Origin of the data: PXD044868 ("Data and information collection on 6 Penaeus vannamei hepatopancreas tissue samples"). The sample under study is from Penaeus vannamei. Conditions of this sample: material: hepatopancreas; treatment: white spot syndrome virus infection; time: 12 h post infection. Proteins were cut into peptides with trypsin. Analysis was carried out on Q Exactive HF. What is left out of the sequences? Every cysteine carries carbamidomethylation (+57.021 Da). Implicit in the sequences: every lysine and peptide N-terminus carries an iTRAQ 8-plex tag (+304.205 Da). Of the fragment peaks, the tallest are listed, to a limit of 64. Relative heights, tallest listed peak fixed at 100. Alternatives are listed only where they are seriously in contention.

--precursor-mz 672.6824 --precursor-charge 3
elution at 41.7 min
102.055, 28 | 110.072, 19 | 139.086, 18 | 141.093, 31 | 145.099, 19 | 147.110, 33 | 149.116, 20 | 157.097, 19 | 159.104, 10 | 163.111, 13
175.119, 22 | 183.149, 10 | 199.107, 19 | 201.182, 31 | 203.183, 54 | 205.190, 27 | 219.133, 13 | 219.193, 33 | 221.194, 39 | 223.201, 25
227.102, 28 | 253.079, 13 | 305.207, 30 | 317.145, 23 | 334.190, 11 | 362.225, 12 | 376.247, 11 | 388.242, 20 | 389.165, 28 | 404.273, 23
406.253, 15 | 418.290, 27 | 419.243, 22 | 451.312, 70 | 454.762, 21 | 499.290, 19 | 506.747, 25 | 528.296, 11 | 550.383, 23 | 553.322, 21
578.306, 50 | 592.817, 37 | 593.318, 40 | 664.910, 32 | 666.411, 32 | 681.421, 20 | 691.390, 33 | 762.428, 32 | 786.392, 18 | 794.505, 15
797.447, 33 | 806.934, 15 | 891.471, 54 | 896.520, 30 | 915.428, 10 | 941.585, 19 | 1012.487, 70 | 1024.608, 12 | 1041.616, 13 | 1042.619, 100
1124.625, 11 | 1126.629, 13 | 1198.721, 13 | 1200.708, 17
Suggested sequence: ASDLAELPETHEMLR
Est. probability: 0.99
Chemical formula: C79[13C]7H142N23[15N]O29S | Theoretical neutral mass: 2015.0300 Da | Matched intensity: 24% | Bond coverage: 10 of 14 | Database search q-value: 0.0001 | Protein: Short-chain specific acyl-CoA dehydrogenase, mitochondrial (C7M84_023075, A0A423U4V8) | Termini: one end was not made by the enzyme | Stretches of unproven order: S2-D3, T10-E12, M13-L14
Assignments:
175.119 y1
419.243 y3
786.392 y6
915.428 y7
1012.487 y8
506.747 y8 2+
376.247 b1
578.306 b3
691.390 b4
762.428 b5
891.471 b6
102.055 imm. E
110.072 imm. H